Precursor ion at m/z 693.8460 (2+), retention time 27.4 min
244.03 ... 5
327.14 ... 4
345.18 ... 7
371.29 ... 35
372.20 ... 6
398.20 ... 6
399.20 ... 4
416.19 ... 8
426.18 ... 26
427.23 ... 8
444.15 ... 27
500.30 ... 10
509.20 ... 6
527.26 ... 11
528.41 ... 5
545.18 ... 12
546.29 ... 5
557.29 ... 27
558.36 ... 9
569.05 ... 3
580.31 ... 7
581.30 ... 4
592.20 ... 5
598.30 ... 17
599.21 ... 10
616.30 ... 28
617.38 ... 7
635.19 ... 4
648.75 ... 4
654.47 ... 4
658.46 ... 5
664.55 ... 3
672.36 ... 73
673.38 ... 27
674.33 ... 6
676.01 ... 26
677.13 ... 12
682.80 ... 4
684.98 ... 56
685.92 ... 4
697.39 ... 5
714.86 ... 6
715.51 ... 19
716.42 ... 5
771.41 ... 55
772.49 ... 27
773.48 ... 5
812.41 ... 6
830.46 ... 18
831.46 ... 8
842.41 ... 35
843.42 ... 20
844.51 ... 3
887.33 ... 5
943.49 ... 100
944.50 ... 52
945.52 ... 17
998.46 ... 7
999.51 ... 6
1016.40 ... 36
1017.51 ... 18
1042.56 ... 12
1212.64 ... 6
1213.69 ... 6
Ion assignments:
- 371.29: y3
- 500.30: y4
- 557.29: y5
- 672.36: y6
- 771.41: y7
- 842.41: y8
- 943.49: y9
- 1042.56: y10
- 658.46: y13^2
- 244.03: b3
- 345.18: b4
- 444.15: b5
- 545.18: b6
- 616.30: b7
- 715.51: b8
- 830.46: b9
- 887.33: b10
- 1016.40: b11
- 1212.64: b13
- 327.14: b4-H2O
- 426.18: b5-H2O
- 527.26: b6-H2O
- 598.30: b7-H2O
- 697.39: b8-H2O
- 812.41: b9-H2O
- 998.46: b11-H2O
- 416.19: a5
- 684.98: precursor-H2O^2
- 372.20: y3 M+1
- 528.41: b6-H2O M+1
- 546.29: b6 M+1
- 558.36: y5 M+1
- 617.38: b7 M+1
- 673.38: y6 M+1
- 716.42: b8 M+1
- 772.49: y7 M+1
- 831.46: b9 M+1
- 843.42: y8 M+1
- 944.50: y9 M+1
- 1017.51: b11 M+1
Peptide matches: {"AGDTVTAVDGEPVR": 0.99}
Molecular formula: C57H95N17O23
Calculated mass: 1385.6787 Da
Explained intensity: 84%
Bond coverage: 11 of 13
Order taken from the database: G2-D3, P12-V13

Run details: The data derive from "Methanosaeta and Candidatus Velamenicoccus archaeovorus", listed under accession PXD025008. Experimental condition: run type: fraction series; organism: Methanosaeta and Candidatus Velamenicoccus archaeovorus (enrichment culture); material: cells; medium: methanogenic medium with limonene as carbon source; fraction: gel slice 01. Protein digestion was performed with trypsin. Instrument used: LTQ Orbitrap Velos. Fragmentation used: CID. Low-resolution MS/MS; allow 0.5 m/z on fragment masses.